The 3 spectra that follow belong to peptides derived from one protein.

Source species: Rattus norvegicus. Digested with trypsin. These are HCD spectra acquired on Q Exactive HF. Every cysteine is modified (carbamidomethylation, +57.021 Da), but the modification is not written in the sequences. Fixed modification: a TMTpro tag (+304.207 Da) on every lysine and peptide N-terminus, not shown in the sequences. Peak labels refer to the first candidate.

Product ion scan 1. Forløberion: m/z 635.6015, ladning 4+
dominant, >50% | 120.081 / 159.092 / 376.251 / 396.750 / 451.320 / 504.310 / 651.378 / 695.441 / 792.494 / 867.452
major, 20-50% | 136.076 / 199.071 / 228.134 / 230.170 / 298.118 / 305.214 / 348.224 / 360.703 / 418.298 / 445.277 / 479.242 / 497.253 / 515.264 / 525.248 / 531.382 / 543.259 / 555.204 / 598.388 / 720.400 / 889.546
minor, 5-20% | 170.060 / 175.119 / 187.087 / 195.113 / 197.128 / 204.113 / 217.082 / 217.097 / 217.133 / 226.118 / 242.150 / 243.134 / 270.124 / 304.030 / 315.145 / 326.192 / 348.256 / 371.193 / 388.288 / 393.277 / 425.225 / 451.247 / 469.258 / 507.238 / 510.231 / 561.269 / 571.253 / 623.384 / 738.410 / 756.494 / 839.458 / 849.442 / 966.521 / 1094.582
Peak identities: 451.32 y1 +K | 598.39 y2 +F | 695.44 y3 +P | 348.22 y3 2+ | 792.49 y4 +P | 396.75 y4 2+ | 889.55 y5 +P | 445.28 y5 2+ | 376.25 b1 +A | 504.31 b2 +Q | 651.38 b3 +F | 738.41 b4 +S | 867.45 b5 +E | 966.52 b6 +V | 1094.58 b7 +Q | 720.40 b4-H2O | 849.44 b5-H2O | 348.26 a1 | 623.38 a3 | 839.46 a5 | 195.11 internal PP | 199.07 internal SE-H2O | 217.08 internal SE | 226.12 internal QP | 228.13 internal VQ | 242.15 internal QL | 243.13 internal LE | 315.15 internal WQ | 371.19 internal QLE | 120.08 imm F | 159.09 imm W | 305.21 tag ion
Candidate: AQFSEVQLEWQPPPFK
Match probability: 99%
Alternatives: none

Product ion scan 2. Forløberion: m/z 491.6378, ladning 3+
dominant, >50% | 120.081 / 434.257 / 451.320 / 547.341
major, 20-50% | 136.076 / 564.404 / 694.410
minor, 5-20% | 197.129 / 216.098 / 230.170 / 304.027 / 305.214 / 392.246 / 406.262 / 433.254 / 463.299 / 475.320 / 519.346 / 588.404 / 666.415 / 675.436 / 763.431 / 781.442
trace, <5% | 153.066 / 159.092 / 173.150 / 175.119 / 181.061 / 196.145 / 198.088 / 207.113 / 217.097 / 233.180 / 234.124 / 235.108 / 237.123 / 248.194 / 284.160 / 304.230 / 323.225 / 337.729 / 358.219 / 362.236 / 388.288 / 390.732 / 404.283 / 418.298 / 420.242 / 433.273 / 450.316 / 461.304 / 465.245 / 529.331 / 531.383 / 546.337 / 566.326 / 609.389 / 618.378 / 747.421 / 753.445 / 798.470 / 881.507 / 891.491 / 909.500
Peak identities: 451.32 y1 +K | 564.40 y2 +I | 434.26 b1 +E | 547.34 b2 +L | 694.41 b3 +F | 781.44 b4 +S | 909.50 b5 +Q | 675.44 y3-NH3 | 529.33 b2-H2O | 763.43 b4-H2O | 891.49 b5-H2O | 406.26 a1 | 519.35 a2 | 666.42 a3 | 753.45 a4 | 881.51 a5 | 198.09 internal SQ-H2O | 207.11 internal FS-CO | 216.10 internal SQ | 217.10 internal FS-H2O | 235.11 internal FS | 120.08 imm F | 305.21 tag ion
Candidate: ELFSQIK
Match probability: 99%
Alternatives: none

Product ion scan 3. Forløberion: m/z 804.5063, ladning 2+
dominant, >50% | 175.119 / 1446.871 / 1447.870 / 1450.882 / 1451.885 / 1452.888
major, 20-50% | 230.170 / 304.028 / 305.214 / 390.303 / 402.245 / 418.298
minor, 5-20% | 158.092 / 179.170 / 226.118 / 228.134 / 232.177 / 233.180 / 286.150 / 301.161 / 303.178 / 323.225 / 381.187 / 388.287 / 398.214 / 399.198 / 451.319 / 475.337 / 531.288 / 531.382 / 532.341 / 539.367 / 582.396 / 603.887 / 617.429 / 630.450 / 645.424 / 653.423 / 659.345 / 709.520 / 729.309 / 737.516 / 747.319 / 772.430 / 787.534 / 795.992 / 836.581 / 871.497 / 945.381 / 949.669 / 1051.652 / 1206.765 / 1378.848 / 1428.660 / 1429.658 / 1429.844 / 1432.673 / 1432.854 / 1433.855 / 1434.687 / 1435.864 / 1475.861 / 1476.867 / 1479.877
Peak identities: 175.12 y1 +R | 303.18 y2 +Q | 402.25 y3 +V | 531.29 y4 +E | 659.35 y5 +Q | 772.43 y6 +L | 871.50 y7 +V | 737.52 b1 +K | 836.58 b2 +V | 949.67 b3 +L | 539.37 b4 2+ +Q | 1206.77 b5 +E | 603.89 b5 2+ | 653.42 b6 2+ +V | 158.09 y1-NH3 | 286.15 y2-NH3 | 709.52 a1 | 795.99 precursor-NH3 2+ | 305.21 tag ion
Candidate: KVLQEVQR
Match probability: 99%
Alternatives: none

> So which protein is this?
Thiol S-methyltransferase TMT1B (Tmt1b, Q562C4).

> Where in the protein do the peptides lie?
ELFSQIK (57-63), KVLQEVQR (155-162), AQFSEVQLEWQPPPFK (215-230).

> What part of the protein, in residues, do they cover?
31 of the 244 residues, or 13%.